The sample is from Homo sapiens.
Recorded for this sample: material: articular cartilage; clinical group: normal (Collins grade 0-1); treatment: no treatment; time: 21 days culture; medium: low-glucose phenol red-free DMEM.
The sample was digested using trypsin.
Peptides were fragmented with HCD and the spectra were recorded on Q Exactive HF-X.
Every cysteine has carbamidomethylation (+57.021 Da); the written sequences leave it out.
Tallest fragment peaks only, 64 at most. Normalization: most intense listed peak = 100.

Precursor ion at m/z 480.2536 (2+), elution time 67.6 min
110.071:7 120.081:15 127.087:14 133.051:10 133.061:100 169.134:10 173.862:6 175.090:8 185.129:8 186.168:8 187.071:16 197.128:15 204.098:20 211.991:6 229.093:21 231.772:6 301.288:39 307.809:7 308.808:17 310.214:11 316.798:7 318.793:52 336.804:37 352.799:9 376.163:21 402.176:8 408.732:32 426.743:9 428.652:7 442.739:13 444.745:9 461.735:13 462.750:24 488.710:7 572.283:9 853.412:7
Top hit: NNFPVLAAN, 0.99
Chemical formula: C43H66N12O13 | Calculated mass: 958.4872 Da | Explained intensity: 35% | Backbone bonds with an ion: 5 of 8 | Species: Homo sapiens | Termini: one end was not made by the enzyme
Peak identities: [(120.081, "immonium F"), (133.061, "y1"), (187.071, "y2-NH3"), (204.098, "y2"), (229.093, "b2"), (310.214, "PVL internal"), (376.163, "b3"), (572.283, "b5")]